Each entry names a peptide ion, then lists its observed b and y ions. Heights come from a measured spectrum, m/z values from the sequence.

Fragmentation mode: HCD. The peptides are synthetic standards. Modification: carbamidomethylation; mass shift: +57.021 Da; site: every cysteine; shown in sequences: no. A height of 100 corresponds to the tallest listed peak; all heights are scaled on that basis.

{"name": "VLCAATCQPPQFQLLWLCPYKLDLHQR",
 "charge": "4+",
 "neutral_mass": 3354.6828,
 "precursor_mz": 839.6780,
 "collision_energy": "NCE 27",
 "peak_list": [[175.119, 2, "y1+"], [213.160, 11, "b2+"], [220.622, 1, "y3++"], [277.164, 1, "y4++"], [303.178, 1, "y2+"], [373.190, 16, "b3+"], [391.219, 1, "y6++"], [440.236, 2, "y3+"], [444.228, 8, "b4+"], [455.267, 1, "y7++"], [515.265, 15, "b5+"], [536.799, 1, "y8++"], [543.617, 1, "y12+++"], [553.320, 8, "y4+"], [581.312, 1, "y13+++"], [585.325, 8, "y9++"], [616.312, 9, "b6+"], [619.006, 1, "y14+++"], [661.693, 1, "y15+++"], [665.340, 12, "y10++"], [668.347, 3, "y5+"], [710.715, 2, "y16+++"], [721.882, 9, "y11++"], [753.402, 1, "y17+++"], [776.343, 4, "b7+"], [781.432, 3, "y6+"], [785.753, 5, "y18+++"], [814.922, 26, "y12++"], [818.103, 100, "y19+++"], [860.790, 1, "y20+++"], [871.464, 23, "y13++"], [904.402, 16, "b8+"], [909.526, 1, "y7+"], [914.133, 1, "y21+++"], [928.006, 16, "y14++"], [947.816, 1, "y22+++"], [971.495, 1, "y23+++"], [992.035, 12, "y15++"], [995.174, 1, "y24+++"], [1001.454, 1, "b9+"], [1048.517, 2, "y25+++"], [1065.569, 13, "y16++"], [1072.590, 1, "y8+"], [1129.599, 3, "y17++"], [1169.643, 6, "y9+"], [1178.125, 19, "y18++"], [1226.651, 35, "y19++"], [1290.681, 2, "y20++"], [1329.673, 2, "y10+"], [1370.696, 1, "y21++"], [1421.220, 1, "y22++"], [1442.757, 1, "y11+"], [1628.814, 1, "y26++"], [1628.837, 1, "y12+"]]}

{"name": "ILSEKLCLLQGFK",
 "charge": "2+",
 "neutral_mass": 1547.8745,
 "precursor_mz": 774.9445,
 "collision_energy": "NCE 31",
 "peak_list": [[147.113, 65, "y1+"], [227.175, 47, "b2+"], [351.203, 41, "y3+"], [479.261, 14, "y4+"], [479.276, 14, "b8++"], [661.860, 100, "y11++"], [705.429, 14, "y6+"], [718.403, 69, "y12++"], [865.460, 57, "y7+"], [978.544, 65, "y8+"], [1106.639, 13, "y9+"], [1322.714, 19, "y11+"]]}

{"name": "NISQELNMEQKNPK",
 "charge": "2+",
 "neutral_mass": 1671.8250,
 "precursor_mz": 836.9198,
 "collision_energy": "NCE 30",
 "peak_list": [[147.113, 5, "y1+"], [228.134, 44, "b2+"], [244.166, 47, "y2+"], [315.166, 8, "b3+"], [358.208, 21, "y3+"], [443.225, 2, "b4+"], [486.303, 8, "y4+"], [551.290, 2, "y9++"], [572.267, 20, "b5+"], [614.362, 11, "y5+"], [615.811, 8, "y10++"], [679.840, 13, "y11++"], [685.352, 5, "b6+"], [715.341, 3, "b12++"], [723.356, 100, "y12++"], [743.405, 15, "y6+"], [779.898, 12, "y13++"], [799.394, 2, "b7+"], [874.445, 16, "y7+"], [930.435, 6, "b8+"], [988.488, 43, "y8+"], [1059.478, 2, "b9+"], [1101.572, 38, "y9+"], [1230.615, 29, "y10+"], [1315.631, 2, "b11+"], [1358.673, 12, "y11+"], [1429.674, 14, "b12+"], [1445.705, 42, "y12+"]]}

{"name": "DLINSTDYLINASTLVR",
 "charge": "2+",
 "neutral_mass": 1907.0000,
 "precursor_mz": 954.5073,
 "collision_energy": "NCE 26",
 "peak_list": [[175.119, 16, "y1+"], [229.118, 46, "b2+"], [274.187, 10, "y2+"], [342.202, 24, "b3+"], [387.271, 10, "y3+"], [456.245, 14, "b4+"], [488.319, 16, "y4+"], [543.277, 12, "b5+"], [575.351, 31, "y5+"], [644.325, 5, "b6+"], [646.388, 22, "y6+"], [683.372, 1, "y12++"], [726.888, 1, "y13++"], [759.352, 11, "b7+"], [760.431, 100, "y7+"], [783.910, 8, "y14++"], [840.452, 14, "y15++"], [873.515, 84, "y8+"], [922.415, 18, "b8+"], [986.599, 55, "y9+"], [1035.499, 21, "b9+"], [1148.583, 11, "b10+"], [1149.663, 42, "y10+"], [1262.626, 2, "b11+"], [1264.690, 49, "y11+"], [1333.663, 10, "b12+"], [1365.737, 40, "y12+"], [1420.695, 2, "b13+"], [1452.769, 37, "y13+"], [1566.812, 51, "y14+"], [1679.896, 2, "y15+"], [1733.896, 1, "b16+"]]}

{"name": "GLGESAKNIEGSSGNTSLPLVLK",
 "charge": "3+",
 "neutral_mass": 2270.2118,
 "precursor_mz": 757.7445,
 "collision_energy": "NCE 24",
 "peak_list": [[147.113, 33, "y1+"], [171.113, 37, "b2+"], [228.134, 28, "b3+"], [260.197, 41, "y2+"], [357.177, 15, "b4+"], [359.265, 16, "y3+"], [500.259, 19, "b10++"], [528.770, 11, "b11++"], [569.402, 100, "y5+"], [572.286, 14, "b12++"], [643.341, 11, "b7+"], [682.486, 38, "y6+"], [751.858, 19, "b16++"], [769.518, 100, "y7+"], [851.916, 13, "b18++"], [870.566, 31, "y8+"], [958.028, 21, "y19++"], [984.609, 27, "y9+"], [999.511, 50, "b10+"], [1041.630, 44, "y10+"], [1051.060, 30, "y21++"], [1056.532, 22, "b11+"], [1143.564, 22, "b12+"], [1230.596, 14, "b13+"], [1272.716, 19, "y13+"], [1287.618, 12, "b14+"]]}

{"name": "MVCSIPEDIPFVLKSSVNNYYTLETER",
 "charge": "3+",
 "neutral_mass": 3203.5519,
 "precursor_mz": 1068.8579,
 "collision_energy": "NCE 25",
 "peak_list": [[175.119, 2, "y1+"], [231.116, 4, "b2+"], [391.147, 10, "b3+"], [405.209, 1, "y3+"], [478.179, 11, "b4+"], [534.252, 1, "y4+"], [591.263, 6, "b5+"], [647.336, 1, "y5+"], [748.384, 1, "y6+"], [852.415, 1, "y14++"], [908.957, 1, "y15++"], [911.447, 2, "y7+"], [1074.510, 1, "y8+"], [1080.552, 12, "y18++"], [1137.094, 5, "y19++"], [1194.608, 2, "y20++"], [1259.129, 1, "y21++"], [1302.596, 2, "y10+"], [1307.655, 100, "y22++"], [1364.197, 2, "y23++"], [1407.714, 5, "y24++"], [1487.729, 3, "y25++"], [1575.729, 3, "y13+"], [1703.823, 1, "y14+"]]}

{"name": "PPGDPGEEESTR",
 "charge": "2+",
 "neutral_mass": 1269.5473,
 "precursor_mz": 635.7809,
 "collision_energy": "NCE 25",
 "peak_list": [[175.119, 3, "y1+"], [195.113, 2, "b2+"], [252.134, 1, "b3+"], [276.167, 1, "y2+"], [363.199, 6, "y3+"], [367.161, 100, "b4+"], [452.704, 6, "y8++"], [492.241, 4, "y4+"], [510.217, 1, "y9++"], [538.728, 1, "y10++"], [587.255, 82, "y11++"], [621.284, 5, "y5+"], [650.278, 3, "b7+"], [779.321, 2, "b8+"], [807.348, 2, "y7+"], [904.401, 79, "y8+"], [908.363, 4, "b9+"], [995.395, 1, "b10+"], [1019.428, 1, "y9+"], [1076.449, 5, "y10+"], [1096.443, 1, "b11+"], [1173.502, 8, "y11+"]]}

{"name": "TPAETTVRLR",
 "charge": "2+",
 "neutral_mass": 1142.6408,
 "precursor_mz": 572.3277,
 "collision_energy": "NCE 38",
 "peak_list": [[175.119, 100, "y1+"], [199.108, 13, "b2+"], [270.145, 9, "b3+"], [288.203, 9, "y2+"], [373.238, 11, "y6++"], [399.187, 4, "b4+"], [473.277, 6, "y8++"], [521.804, 54, "y9++"], [543.373, 4, "y4+"], [644.420, 7, "y5+"], [745.468, 11, "y6+"], [856.452, 8, "b8+"], [874.510, 13, "y7+"], [945.548, 12, "y8+"]]}

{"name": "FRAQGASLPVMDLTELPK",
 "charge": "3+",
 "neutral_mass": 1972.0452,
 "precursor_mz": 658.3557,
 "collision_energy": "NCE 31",
 "peak_list": [[147.113, 7, "y1+"], [244.166, 37, "y2+"], [357.250, 9, "y3+"], [359.685, 4, "b7++"], [416.227, 3, "b8++"], [464.754, 6, "b9++"], [486.292, 6, "y4+"], [503.272, 2, "b4+"], [523.284, 1, "y9++"], [560.294, 2, "b5+"], [571.810, 36, "y10++"], [587.340, 15, "y5+"], [631.331, 9, "b6+"], [718.363, 54, "b7+"], [815.451, 30, "y7+"], [831.447, 100, "b8+"], [946.491, 59, "y8+"], [1027.568, 14, "b10+"], [1045.560, 16, "y9+"], [1142.613, 39, "y10+"], [1273.636, 2, "b12+"]]}

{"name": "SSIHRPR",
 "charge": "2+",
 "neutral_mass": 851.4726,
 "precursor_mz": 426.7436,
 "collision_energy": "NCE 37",
 "peak_list": [[175.071, 25, "b2+"], [175.119, 100, "y1+"], [272.172, 89, "y2+"], [283.169, 46, "y4++"], [339.712, 21, "y5++"], [383.228, 24, "y6++"], [428.273, 7, "y3+"], [565.332, 32, "y4+"], [581.315, 11, "b5+"]]}

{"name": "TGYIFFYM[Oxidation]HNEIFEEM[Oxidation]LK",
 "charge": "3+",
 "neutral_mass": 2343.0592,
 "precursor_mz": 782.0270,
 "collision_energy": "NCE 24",
 "peak_list": [[147.113, 4, "y1+"], [159.076, 12, "b2+"], [260.197, 2, "y2+"], [322.140, 100, "b3+"], [406.697, 2, "y6++"], [407.232, 19, "y3+"], [435.224, 21, "b4+"], [536.275, 6, "y4+"], [582.292, 5, "b5+"], [653.311, 5, "y10++"], [665.317, 8, "y5+"], [710.306, 7, "b11++"], [726.828, 7, "y11++"], [729.361, 4, "b6+"], [766.848, 2, "b12++"], [808.360, 18, "y12++"], [812.386, 20, "y6+"], [881.894, 26, "y13++"], [892.424, 4, "b7+"], [925.470, 8, "y7+"], [955.429, 56, "y14++"], [1011.971, 17, "y15++"], [1054.513, 3, "y8+"], [1093.502, 3, "y16++"], [1099.484, 3, "b17++"], [1168.555, 3, "y9+"], [1305.614, 3, "y10+"]]}